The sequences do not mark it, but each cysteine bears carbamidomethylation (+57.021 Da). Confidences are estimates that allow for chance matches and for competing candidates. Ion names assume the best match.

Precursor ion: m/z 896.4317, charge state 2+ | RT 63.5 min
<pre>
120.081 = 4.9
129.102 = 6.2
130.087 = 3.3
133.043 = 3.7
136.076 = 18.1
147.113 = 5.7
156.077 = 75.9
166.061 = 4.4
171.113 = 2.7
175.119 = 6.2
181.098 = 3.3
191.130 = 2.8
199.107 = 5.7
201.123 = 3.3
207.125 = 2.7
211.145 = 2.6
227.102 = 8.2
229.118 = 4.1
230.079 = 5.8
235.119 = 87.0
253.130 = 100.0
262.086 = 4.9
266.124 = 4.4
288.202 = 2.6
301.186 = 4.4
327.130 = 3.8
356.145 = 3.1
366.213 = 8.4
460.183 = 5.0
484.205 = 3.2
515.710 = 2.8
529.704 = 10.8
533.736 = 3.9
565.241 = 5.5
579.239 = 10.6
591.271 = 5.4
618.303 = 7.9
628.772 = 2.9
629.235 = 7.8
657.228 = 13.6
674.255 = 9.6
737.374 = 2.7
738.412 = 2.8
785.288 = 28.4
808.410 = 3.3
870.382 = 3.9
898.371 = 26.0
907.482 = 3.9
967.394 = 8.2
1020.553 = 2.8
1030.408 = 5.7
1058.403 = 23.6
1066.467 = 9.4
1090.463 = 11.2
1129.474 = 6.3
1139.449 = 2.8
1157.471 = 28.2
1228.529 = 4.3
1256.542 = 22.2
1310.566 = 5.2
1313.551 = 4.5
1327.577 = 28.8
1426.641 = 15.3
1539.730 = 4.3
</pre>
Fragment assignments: 133.043 Imm-C(cam) | 156.077 y(1) | 171.113 internal-VA | 211.145 internal-LP | 235.119 y(2)-H2O | 253.130 y(2) | 262.086 b(2) | 266.124 internal-HQ | 366.213 y(3) | 529.704 b(8)++ | 579.239 b(9)++ | 628.772 b(10)++ | 629.235 a(5) | 657.228 b(5) | 785.288 b(6) | 870.382 a(7) | 898.371 b(7) | 1030.408 a(8) | 1058.403 b(8) | 1129.474 a(9) | 1157.471 b(9) | 1256.542 b(10) | 1327.577 b(11) | 1426.641 b(12) | 1539.730 b(13)
Ranking:
  TCEEHQLCVVAVLPH | secure, 99%
Mods: only the fixed ones; Error: +2.5 ppm; Intensity explained: 72%; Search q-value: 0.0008; Species: Mus musculus; Neutral mass: 1790.849 Da; Termini: one end was not made by the enzyme

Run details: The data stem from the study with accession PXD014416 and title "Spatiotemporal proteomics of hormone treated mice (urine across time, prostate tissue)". The sample was taken from Mus musculus. Conditions of this sample: material: prostate; treatment: untreated; time: 8 weeks. Enzymatic digestion was performed using trypsin. Peptides were fragmented with HCD and the spectra were recorded on Q Exactive.